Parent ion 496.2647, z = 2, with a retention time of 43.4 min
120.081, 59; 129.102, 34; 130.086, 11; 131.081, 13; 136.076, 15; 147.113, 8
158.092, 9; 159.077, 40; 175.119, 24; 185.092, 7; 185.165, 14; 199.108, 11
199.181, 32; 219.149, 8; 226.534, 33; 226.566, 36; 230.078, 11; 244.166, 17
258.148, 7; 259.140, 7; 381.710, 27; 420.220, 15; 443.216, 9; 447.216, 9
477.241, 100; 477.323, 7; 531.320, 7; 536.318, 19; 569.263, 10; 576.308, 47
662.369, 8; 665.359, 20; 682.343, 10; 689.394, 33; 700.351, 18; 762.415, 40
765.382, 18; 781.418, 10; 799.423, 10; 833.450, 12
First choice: SAAPEFTLR (prob. 0.99)
Calculated mass: 990.5134 Da | Precursor mass error: +1.4 ppm | Bond coverage: 5 of 8 | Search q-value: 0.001 | Observed mass: 990.515 Da
Fragment matches:
ion	m/z
immonium F	120.081
b2	159.077
y6	762.415
y6++	381.710
y1	175.119
y5	665.359
y4	536.318
a2	131.081
y7	833.450
y1-NH3	158.092
Likely co-fragmented peptide: EKVDDIVLVGGSTR (3+), giving y4 420.220, y5 477.241, y6 576.308, y7 689.394, b6 700.351, b7 799.423

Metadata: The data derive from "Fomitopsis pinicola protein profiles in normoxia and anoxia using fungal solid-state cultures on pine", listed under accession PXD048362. Source species: Fomitopsis pinicola. The protein sample was treated with trypsin for digestion. Data were collected on Orbitrap Exploris 480.